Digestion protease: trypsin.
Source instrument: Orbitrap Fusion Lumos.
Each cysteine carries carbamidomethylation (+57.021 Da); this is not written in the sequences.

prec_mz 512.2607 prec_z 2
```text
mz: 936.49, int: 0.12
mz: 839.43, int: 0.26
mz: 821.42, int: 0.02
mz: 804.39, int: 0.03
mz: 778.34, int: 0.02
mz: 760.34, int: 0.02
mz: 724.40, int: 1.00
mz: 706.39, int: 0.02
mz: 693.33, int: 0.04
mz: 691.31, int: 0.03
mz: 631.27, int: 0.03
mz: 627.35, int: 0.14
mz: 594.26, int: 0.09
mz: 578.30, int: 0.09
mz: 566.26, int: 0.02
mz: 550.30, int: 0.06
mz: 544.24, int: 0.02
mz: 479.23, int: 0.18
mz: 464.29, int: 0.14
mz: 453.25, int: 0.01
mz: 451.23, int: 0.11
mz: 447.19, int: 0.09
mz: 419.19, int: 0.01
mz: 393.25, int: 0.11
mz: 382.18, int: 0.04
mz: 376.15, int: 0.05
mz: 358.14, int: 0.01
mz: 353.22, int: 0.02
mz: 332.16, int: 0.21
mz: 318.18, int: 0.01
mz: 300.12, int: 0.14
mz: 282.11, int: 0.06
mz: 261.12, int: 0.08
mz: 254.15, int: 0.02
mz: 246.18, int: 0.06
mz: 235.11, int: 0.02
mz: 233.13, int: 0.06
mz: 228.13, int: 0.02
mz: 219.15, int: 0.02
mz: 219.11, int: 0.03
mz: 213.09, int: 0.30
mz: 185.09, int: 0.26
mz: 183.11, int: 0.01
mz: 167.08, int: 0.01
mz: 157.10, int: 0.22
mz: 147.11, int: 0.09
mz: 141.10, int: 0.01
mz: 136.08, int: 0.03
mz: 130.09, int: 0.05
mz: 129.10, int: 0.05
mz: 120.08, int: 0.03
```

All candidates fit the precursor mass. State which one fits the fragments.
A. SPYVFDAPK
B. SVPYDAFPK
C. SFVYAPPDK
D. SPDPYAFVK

Option D.

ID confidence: almost certain
Peak annotations: 120.08 [imm. F], 129.10 [y1-H2O], 130.09 [y1-NH3], 136.08 [imm. Y], 147.11 [y1], 157.10 [a2], 167.08 [b2-H2O], 185.09 [b2], 213.09 [int(PD)], 219.11 [int(AF)], 233.13 [int(PY-CO)], 235.11 [int(YA)], 246.18 [y2], 261.12 [int(PY)], 282.11 [b3-H2O], 300.12 [b3], 318.18 [int(AFV)], 332.16 [int(PYA)], 376.15 [int(DPY)], 382.18 [int(YAF)], 393.25 [y3], 447.19 [int(DPYA)], 464.29 [y4], 479.23 [int(PYAF)], 544.24 [int(PDPYA)], 578.30 [int(PYAFV)], 627.35 [y5], 631.27 [b6], 691.31 [int(PDPYAF)], 724.40 [y6], 760.34 [b7-H2O], 778.34 [b7], 821.42 [y7-H2O], 839.43 [y7], 936.49 [y8]